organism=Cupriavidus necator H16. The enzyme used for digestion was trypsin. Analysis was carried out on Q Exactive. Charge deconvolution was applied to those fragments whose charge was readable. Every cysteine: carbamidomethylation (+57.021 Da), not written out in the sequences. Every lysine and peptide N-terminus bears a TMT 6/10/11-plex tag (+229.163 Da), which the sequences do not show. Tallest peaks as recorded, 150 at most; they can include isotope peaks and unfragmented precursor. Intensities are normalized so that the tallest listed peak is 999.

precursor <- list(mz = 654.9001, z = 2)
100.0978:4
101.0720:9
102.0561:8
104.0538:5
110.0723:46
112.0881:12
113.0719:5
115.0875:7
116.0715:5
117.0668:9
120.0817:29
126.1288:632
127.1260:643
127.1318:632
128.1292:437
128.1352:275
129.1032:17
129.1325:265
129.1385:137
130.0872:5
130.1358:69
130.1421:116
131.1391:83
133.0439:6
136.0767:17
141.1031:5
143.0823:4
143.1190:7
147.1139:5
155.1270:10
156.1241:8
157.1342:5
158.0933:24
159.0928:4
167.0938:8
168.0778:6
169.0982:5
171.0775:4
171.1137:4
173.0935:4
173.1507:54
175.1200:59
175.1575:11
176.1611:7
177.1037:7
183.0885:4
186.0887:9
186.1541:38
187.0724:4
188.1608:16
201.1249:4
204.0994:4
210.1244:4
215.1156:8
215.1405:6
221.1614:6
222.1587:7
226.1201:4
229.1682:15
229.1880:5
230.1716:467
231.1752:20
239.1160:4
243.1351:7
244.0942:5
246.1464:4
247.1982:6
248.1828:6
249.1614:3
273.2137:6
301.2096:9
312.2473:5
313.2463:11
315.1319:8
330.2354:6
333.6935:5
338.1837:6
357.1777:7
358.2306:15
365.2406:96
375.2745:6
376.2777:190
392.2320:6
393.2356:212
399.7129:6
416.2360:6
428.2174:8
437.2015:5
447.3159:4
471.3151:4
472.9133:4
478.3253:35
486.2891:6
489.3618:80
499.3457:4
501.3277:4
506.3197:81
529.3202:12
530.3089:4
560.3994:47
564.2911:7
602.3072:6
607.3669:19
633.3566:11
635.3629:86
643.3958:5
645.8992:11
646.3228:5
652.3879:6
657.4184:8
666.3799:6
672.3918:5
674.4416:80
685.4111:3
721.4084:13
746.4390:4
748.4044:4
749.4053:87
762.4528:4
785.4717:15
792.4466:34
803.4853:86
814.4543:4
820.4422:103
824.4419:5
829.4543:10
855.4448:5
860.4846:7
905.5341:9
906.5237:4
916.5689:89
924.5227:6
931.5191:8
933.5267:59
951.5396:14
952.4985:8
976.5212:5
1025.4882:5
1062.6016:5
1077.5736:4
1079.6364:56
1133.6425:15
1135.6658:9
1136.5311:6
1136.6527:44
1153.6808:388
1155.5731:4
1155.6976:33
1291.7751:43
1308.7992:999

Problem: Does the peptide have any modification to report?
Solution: Nope.

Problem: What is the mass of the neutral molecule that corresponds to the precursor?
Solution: The m/z less the proton mass (1.00728), all multiplied by 2, is 1307.786 Da.

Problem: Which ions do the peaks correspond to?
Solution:
y_1: 376.2777
y_2: 489.3618
y_3: 560.3994
y_4: 674.4416
y_5: 803.4853
y_6: 916.5689
b_1: 393.2356
b_2: 506.3197
b_3: 635.3629
b_4: 749.4053
b_5: 820.4422
b_6: 933.5267
y_4-NH3: 657.4184
y_5-H2O: 785.4717
a_1: 365.2406
a_2: 478.3253
a_3: 607.3669
a_4: 721.4084
a_5: 792.4466
a_6: 905.5341
p-H2O^2: 645.8992
p: 1308.7992
int(ENA): 315.1319
int(IEN): 357.1777
int(IENA): 428.2174
imm E: 102.0561
imm Y: 136.0767
intact tag: 230.1716
tag reporter: 126.1288
tag reporter: 127.1260
tag reporter: 127.1318
tag reporter: 128.1292
tag reporter: 128.1352
tag reporter: 129.1325
tag reporter: 129.1385
tag reporter: 130.1358
tag reporter: 130.1421
tag reporter: 131.1391
intact tag M+1: 231.1752

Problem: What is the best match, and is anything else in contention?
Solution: YIENALK [confident]

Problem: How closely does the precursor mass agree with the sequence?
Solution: Expected m/z 654.9000; deviation +0.1 ppm.

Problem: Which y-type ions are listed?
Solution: y1, y2, y3, y4, y5 and y6.

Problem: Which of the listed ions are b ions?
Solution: b1, b2, b3, b4, b5 and b6.